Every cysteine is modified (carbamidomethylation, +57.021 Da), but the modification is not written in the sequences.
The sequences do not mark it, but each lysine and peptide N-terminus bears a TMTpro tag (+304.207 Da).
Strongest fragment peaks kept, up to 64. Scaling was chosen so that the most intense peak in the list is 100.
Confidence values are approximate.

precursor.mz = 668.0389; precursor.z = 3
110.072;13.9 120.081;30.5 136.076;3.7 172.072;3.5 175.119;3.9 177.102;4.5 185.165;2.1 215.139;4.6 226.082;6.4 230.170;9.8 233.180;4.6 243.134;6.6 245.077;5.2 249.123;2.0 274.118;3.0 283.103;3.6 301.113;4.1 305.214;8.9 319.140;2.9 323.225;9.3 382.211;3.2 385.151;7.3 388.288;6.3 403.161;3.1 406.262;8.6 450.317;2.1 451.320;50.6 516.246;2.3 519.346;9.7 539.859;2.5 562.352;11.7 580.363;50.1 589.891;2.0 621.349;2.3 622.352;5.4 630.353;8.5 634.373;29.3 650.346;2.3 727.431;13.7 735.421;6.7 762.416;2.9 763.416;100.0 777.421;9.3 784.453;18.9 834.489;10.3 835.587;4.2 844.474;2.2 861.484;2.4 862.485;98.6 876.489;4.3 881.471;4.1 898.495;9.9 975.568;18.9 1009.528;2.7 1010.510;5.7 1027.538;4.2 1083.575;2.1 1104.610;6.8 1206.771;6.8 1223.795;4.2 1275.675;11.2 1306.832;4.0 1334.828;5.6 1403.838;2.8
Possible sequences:
1. TIDEVIENGFEK [0.99]
Calculated mass: 2001.0916 Da; Matched intensity: 77%; Organism: Python bivittatus
Labelled peaks:
- 120.081: F immonium
- 172.072: internal NG
- 215.139: internal IE-CO
- 243.134: internal IE
- 245.077: internal DE
- 283.103: internal ENG-H2O
- 301.113: internal ENG
- 305.214: tag ion
- 319.140: internal NGF
- 406.262: b1
- 451.320: y1
- 519.346: b2
- 562.352: y2-H2O
- 580.363: y2
- 634.373: b3
- 727.431: y3
- 735.421: a4
- 763.416: b4
- 784.453: y4
- 834.489: a5
- 844.474: b5-H2O
- 862.485: b5
- 881.471: y5-NH3
- 898.495: y5
- 975.568: b6
- 1009.528: y6-H2O
- 1010.510: y6-NH3
- 1027.538: y6
- 1104.610: b7
- 1275.675: b9

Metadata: This one is from Python bivittatus. Experimental condition: material: heart ventricle tissue; mixed: pooled feeding timepoints (TMT multiplex). Cleavage enzyme: trypsin. These spectra were measured on Q Exactive HF-X. Fragments with a clear isotope pattern were recalculated as singly charged ions.